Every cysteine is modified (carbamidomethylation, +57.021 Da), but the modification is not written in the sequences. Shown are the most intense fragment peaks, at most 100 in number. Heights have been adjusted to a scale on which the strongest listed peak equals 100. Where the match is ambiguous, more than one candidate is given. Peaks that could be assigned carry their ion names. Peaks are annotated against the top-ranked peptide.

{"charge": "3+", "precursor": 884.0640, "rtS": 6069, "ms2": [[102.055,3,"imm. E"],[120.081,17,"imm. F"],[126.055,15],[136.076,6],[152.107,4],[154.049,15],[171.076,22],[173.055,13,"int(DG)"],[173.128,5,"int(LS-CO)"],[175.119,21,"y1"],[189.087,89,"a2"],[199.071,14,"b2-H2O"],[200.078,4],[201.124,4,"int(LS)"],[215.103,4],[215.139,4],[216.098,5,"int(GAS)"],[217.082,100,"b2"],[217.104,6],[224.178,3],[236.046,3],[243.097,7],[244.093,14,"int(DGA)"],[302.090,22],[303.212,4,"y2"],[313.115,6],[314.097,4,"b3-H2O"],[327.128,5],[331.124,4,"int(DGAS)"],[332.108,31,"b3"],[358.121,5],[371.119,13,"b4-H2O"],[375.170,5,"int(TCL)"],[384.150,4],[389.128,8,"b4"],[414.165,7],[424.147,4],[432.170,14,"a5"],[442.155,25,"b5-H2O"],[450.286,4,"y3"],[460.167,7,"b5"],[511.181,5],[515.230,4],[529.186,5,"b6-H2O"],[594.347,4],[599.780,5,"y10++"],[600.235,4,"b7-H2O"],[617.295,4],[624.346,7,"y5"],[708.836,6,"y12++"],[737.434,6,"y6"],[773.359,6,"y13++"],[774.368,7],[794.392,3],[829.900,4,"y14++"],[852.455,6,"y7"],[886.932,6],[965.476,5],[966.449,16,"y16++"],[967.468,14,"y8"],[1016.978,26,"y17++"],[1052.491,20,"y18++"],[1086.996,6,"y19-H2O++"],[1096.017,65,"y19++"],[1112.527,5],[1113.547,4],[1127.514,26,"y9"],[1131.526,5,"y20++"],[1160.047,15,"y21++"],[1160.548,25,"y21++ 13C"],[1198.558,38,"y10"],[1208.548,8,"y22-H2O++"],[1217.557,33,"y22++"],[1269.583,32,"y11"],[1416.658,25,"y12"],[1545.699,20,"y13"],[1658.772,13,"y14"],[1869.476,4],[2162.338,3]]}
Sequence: SEDGASATCLLEFAACDDLSSFKR
Match confidence: 0.99
Calculated monoisotopic mass: 2649.1687 Da
Error: +0.6 ppm
Intensity explained: 81%
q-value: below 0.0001
Measured neutral mass: 2649.170 Da

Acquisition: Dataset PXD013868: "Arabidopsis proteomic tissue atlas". organism=Arabidopsis thaliana. Sample details: strain: Columbia-0; genotype: wild type. Proteins were cut into peptides with trypsin. Acquisition details: instrument Q Exactive HF, fragmentation HCD.